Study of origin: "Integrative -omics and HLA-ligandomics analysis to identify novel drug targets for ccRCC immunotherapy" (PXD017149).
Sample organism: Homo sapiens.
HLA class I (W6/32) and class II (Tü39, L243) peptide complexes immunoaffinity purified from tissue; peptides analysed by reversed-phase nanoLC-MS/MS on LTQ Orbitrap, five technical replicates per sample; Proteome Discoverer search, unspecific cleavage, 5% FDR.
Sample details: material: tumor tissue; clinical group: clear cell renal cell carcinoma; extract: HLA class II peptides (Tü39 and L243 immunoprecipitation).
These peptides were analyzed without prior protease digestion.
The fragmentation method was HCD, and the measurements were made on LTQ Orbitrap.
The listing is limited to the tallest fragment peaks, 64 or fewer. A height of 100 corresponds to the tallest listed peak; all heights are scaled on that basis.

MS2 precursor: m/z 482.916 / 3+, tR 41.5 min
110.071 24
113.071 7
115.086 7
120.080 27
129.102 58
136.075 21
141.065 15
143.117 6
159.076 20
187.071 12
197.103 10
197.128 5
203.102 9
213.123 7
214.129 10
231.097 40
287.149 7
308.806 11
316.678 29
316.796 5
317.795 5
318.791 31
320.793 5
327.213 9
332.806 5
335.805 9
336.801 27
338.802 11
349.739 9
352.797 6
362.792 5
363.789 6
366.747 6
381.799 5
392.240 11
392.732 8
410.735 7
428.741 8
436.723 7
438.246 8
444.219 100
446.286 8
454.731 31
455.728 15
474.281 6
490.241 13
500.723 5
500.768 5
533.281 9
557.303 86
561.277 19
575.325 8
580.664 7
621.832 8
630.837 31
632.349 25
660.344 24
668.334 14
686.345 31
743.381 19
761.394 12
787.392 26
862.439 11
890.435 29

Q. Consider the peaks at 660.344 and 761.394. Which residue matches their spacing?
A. The gap amounts to 101.050; the matching residue is threonine (T) at residue mass 101.048.

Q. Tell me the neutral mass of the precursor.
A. The value is 1445.726 Da, the product of (m/z − 1.00728) and 3.

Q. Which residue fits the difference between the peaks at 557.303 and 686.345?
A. The gap amounts to 129.042; the matching residue is glutamate (E) at residue mass 129.043.

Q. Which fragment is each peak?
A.
231.097	y2
444.219	y4
557.303	y5
686.345	y6
787.392	y7
630.837	y11^2
187.071	b2
490.241	b4
561.277	b5
660.344	b6
761.394	b7
890.435	b8
668.334	y6-H2O
621.832	y11-H2O^2
743.381	b7-H2O
159.076	a2
533.281	a5
632.349	a6
862.439	a8
214.129	int. GR
327.213	int. RAV
474.281	int. FRAV
120.080	imm F

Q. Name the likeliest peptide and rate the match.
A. GEFRAVTELGRPD - 99%

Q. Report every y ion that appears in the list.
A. y2, y4, y5, y6, y7 and y11.

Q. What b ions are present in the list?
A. b2, b4, b5, b6, b7 and b8.